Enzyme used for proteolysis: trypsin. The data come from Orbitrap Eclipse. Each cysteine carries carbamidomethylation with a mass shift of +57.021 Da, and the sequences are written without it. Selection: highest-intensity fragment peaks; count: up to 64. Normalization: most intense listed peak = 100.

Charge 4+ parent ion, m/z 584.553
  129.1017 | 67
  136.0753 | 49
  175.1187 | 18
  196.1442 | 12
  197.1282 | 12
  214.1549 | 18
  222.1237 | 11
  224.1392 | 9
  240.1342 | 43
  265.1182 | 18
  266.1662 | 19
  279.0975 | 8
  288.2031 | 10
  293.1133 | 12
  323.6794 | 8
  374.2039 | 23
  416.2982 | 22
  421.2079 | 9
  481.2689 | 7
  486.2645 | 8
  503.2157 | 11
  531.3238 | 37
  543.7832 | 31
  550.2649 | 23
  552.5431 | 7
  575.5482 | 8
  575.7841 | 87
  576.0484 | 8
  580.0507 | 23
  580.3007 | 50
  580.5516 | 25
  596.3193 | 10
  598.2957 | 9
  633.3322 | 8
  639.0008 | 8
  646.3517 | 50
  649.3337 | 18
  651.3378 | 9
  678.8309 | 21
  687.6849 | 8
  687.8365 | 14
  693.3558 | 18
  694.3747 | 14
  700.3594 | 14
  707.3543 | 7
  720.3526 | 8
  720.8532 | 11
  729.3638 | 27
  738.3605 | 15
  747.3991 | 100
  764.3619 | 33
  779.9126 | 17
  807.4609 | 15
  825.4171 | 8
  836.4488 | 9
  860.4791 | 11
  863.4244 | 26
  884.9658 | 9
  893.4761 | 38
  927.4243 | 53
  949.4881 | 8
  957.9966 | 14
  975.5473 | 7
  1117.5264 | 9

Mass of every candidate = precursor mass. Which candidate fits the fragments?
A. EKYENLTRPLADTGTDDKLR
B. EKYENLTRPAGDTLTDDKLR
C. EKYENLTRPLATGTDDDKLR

Option B, EKYENLTRPAGDTLTDDKLR. How many b and y ions does each candidate match? 17 for A, 21 for B and 15 for C.

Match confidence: 99%
Marked peaks:
| m/z | ion |
|---|---|
| 175.1187 | y1 |
| 288.2031 | y2 |
| 416.2982 | y3 |
| 531.3238 | y4 |
| 266.1662 | y4++ |
| 646.3517 | y5 |
| 323.6794 | y5++ |
| 747.3991 | y6 |
| 374.2039 | y6++ |
| 860.4791 | y7 |
| 481.2689 | y8++ |
| 651.3378 | y12++ |
| 779.9126 | y14++ |
| 836.4488 | y15++ |
| 893.4761 | y16++ |
| 957.9966 | y17++ |
| 639.0008 | y17+++ |
| 693.3558 | y18+++ |
| 421.2079 | b3 |
| 687.8365 | b12++ |
| 738.3605 | b13++ |
| 884.9658 | y16-NH3++ |
| 949.4881 | y17-NH3++ |
| 240.1342 | b2-H2O |
| 678.8309 | b12-H2O++ |
| 580.0507 | precursor-H2O++++ |
| 580.3007 | precursor-NH3++++ |
| 265.1182 | int. YE-CO |
| 293.1133 | int. YE |
| 136.0753 | immonium Y |
| 580.5516 | precursor-NH3++++ isotope |
Looks chimeric with: QLYDVM[Oxidation]VER/2 at m/z 584.79, with y4 550.2649, y5 649.3337, y6 764.3619, y7 927.4243